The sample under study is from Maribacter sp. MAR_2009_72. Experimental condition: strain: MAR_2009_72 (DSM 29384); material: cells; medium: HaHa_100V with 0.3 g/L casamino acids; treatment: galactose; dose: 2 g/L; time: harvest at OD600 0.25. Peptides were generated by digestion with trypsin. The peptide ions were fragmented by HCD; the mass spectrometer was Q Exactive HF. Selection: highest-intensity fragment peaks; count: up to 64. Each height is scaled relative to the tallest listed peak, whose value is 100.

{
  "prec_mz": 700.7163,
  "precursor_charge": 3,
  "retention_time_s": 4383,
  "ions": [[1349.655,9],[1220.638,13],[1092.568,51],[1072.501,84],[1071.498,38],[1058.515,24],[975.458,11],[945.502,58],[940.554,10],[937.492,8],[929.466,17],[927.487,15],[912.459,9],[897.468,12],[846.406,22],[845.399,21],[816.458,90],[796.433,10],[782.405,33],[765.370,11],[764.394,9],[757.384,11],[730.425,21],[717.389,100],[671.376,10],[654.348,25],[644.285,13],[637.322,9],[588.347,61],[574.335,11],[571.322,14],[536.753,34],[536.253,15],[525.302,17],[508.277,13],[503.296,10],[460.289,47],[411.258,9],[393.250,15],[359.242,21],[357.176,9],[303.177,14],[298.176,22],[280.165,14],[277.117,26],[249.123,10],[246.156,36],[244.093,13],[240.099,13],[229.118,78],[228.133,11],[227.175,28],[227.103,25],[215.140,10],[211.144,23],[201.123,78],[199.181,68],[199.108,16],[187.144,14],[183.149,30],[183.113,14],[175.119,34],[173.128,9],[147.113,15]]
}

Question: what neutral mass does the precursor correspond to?
Neutral mass = 3 × (m/z − 1.00728) = 2099.127 Da.

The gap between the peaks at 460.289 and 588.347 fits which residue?
For a gap of 128.058, the match is glutamine (Q), with residue mass 128.059.

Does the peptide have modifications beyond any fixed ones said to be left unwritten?
No, there is none to report.

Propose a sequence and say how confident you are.
LLPLSLNEQFEVEQTIAR (confidence 98%)

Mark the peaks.
- 173.128: internal LS-CO
- 175.119: y1
- 183.113: internal LS-H2O
- 183.149: internal LP-CO
- 187.144: internal TI-CO
- 199.181: a2
- 201.123: internal LS
- 211.144: internal LP
- 215.140: internal TI
- 227.175: b2
- 228.133: internal LN
- 229.118: internal EV
- 244.093: internal NE
- 246.156: y2
- 249.123: internal FE-CO
- 277.117: internal FE
- 280.165: internal PLS-H2O
- 298.176: internal PLS
- 357.176: internal LNE
- 359.242: y3
- 411.258: internal LPLS
- 460.289: y4
- 525.302: internal PLSLN
- 571.322: y5-NH3
- 588.347: y5
- 654.348: internal PLSLNE
- 717.389: y6
- 816.458: y7
- 927.487: y8-H2O
- 937.492: y16^2+
- 945.502: y8
- 1092.568: y9
- 1220.638: y10

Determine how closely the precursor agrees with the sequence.
Referenced to the computed m/z of 700.7160, the error is +0.4 ppm.